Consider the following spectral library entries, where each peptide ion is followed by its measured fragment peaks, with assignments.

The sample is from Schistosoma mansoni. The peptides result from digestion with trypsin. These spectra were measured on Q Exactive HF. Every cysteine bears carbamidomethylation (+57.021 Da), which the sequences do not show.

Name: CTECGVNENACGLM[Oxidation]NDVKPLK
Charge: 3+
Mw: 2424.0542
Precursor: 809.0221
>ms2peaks
171.077: 7
174.988: 7
183.149: 8
189.068: 9
200.188: 7
226.082: 14
234.090: 38 <a_2>
235.627: 6
244.075: 21 <b_2-H2O>
244.092: 13
262.085: 31 <b_2>
262.991: 6
290.079: 6
301.096: 7
304.503: 7
313.113: 6
325.073: 6
339.238: 8 <y_3-H2O>
347.101: 7 <int ECG>
357.249: 93 <y_3>
373.118: 33 <b_3-H2O>
374.458: 8
391.126: 13 <b_3>
392.926: 7
401.793: 10
401.884: 17
402.006: 10
423.164: 7
448.920: 7
449.081: 8
451.248: 10
453.909: 8
485.344: 20 <y_4>
511.832: 6
584.411: 27 <y_5>
589.198: 7
605.288: 8
608.177: 8 <b_5>
645.825: 9 <y_11++>
696.769: 8
706.338: 29
752.796: 10
813.480: 25 <y_7>
819.414: 29
901.248: 10
920.081: 10
932.504: 34
960.522: 15 <y_8>
971.571: 10
1025.942: 11
1067.623: 12
1130.618: 12 <y_10>
1132.616: 13
1166.606: 17
1167.608: 100
1221.469: 11
1291.660: 16
1298.701: 15
1476.739: 15
1607.261: 30
1607.493: 24
1607.802: 43
2030.038: 16
2280.556: 16
Conf.: near certain

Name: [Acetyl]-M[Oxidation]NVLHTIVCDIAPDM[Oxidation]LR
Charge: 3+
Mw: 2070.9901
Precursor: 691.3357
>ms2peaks
146.794: 7
148.100: 8
158.091: 7 <y_1-NH3>
164.066: 11
175.118: 11 <y_1>
179.288: 8
190.053: 40 <b_1>
199.387: 54
199.400: 17
199.409: 15
200.179: 10
201.123: 9
245.261: 9
257.502: 8
263.864: 9
276.065: 21 <int CD>
294.314: 11
303.366: 10
371.239: 20 <y_3-CH4SO>
403.164: 24 <b_3>
435.236: 20 <y_3>
486.265: 11 <y_4-CH4SO>
494.779: 11
550.264: 17 <y_4>
583.316: 100 <y_5-CH4SO>
647.316: 96 <y_5>
654.358: 77 <y_6-CH4SO>
718.353: 84 <y_6>
726.026: 13
736.339: 13 <b_6-H2O>
754.350: 22 <b_6>
849.426: 27 <b_7-H2O>
867.437: 49 <b_7>
882.459: 17 <y_8-CH4SO>
966.502: 62 <b_8>
1241.558: 89 <b_10>
1324.941: 22
Conf.: near certain

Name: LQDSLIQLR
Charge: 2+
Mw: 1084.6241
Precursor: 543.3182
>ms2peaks
80.570: 4
80.573: 3
80.577: 3
84.045: 3 <Imm-Q-NH3>
84.081: 14
86.097: 100 <Imm-L/I>
101.071: 4 <Imm-Q>
110.071: 9
120.081: 25
129.102: 37
131.118: 12
136.076: 21
143.118: 13
147.113: 9
158.092: 3 <y_1-NH3>
171.112: 4
175.119: 18 <y_1>
185.165: 2
187.144: 7
197.128: 4
201.124: 2
213.159: 3
217.098: 3
223.107: 23
225.097: 2
225.123: 4 <b_2-NH3>
235.107: 6
242.149: 7 <b_2>
243.133: 3
244.165: 9
251.102: 5
271.139: 4
308.124: 6
310.211: 3
331.168: 7
338.181: 3
367.208: 3
400.383: 3
400.411: 3
400.442: 2
416.261: 7 <y_3>
458.297: 10
472.288: 3
493.204: 8
529.346: 11 <y_4>
564.241: 6
642.430: 8 <y_5>
665.359: 29
689.326: 9
729.459: 26 <y_6>
750.348: 3
798.485: 4
802.408: 16
806.387: 3
814.511: 5
828.743: 3
835.465: 21
844.486: 70 <y_7>
873.446: 6
915.497: 7
928.555: 3
955.517: 8 <y_8-NH3>
972.547: 4 <y_8>
1080.167: 3
Conf.: near certain